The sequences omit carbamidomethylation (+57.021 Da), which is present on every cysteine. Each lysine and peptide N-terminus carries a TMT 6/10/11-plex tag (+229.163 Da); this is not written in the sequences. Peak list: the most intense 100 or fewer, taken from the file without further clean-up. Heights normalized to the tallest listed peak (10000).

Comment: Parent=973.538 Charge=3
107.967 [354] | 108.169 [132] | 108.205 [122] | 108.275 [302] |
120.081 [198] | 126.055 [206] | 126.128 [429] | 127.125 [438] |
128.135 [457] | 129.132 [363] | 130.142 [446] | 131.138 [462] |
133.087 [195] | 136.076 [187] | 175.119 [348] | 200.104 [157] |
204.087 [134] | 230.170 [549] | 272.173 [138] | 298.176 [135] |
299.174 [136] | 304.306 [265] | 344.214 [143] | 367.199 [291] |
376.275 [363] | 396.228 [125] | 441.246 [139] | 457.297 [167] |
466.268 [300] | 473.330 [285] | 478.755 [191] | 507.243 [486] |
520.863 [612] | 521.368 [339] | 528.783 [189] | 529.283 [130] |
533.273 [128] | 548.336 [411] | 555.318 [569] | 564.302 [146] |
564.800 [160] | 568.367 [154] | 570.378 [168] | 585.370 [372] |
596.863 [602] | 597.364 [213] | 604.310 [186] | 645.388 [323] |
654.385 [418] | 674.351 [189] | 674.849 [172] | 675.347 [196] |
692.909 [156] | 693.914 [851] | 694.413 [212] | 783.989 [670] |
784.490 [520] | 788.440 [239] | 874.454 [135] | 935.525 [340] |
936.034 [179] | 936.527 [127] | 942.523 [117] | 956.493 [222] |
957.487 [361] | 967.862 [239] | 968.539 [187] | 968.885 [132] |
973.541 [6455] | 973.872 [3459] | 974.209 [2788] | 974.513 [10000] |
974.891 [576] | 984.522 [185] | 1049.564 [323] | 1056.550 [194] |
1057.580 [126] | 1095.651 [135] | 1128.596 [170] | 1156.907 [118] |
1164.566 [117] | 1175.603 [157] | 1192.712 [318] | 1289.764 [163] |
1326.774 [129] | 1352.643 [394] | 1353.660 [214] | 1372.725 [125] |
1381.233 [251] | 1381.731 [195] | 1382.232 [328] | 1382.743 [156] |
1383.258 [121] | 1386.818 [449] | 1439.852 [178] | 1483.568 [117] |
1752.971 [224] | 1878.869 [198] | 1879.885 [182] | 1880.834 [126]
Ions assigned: y1 175.12, y8 1049.56, y9 1164.57, y11 1352.64, y17 1878.87, b1 344.21, b2 457.30, b3 570.38, b5^2+ 520.86, b11^2+ 783.99, b14^2+ 935.53, b16^2+ 1057.58, b21^2+ 1372.73, p-17^3+ 967.86, p^3+ 973.54, F immonium 120.08, intact tag 230.17, reporter ion 126.13, reporter ion 127.13, reporter ion 128.14, reporter ion 129.13, reporter ion 130.14, reporter ion 131.14, b5^2+ isotope 521.37, b11^2+ isotope 784.49, b14^2+ isotope 936.03, b14^2+ 2nd isotope 936.53, p^3+ isotope 973.87, p^3+ 2nd isotope 974.21, y17 isotope 1879.89
Suggested sequence: NLILKPGGSLDGMDMLQNFLQR (prob. 0.90)
Elemental formula: C123[13C]8H218N32[15N]2O36S2; Backbone bonds with an ion: 9 of 21; Protein: Neurolysin, mitochondrial (Nln, P42676); Position in protein: 667-688; Residues the ladder does not order: L4-K5, P6-D11, G12-M13, M15-L16, Q17-Q21

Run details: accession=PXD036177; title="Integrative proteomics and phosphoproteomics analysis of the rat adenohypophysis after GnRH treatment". The sample was obtained from Rattus norvegicus. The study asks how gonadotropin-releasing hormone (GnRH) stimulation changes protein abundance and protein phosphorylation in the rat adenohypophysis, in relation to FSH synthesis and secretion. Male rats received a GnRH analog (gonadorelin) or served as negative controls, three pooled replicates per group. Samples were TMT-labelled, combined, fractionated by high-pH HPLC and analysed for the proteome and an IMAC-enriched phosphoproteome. Digestion enzyme: trypsin. Spectra from Q Exactive HF, fragmentation method HCD.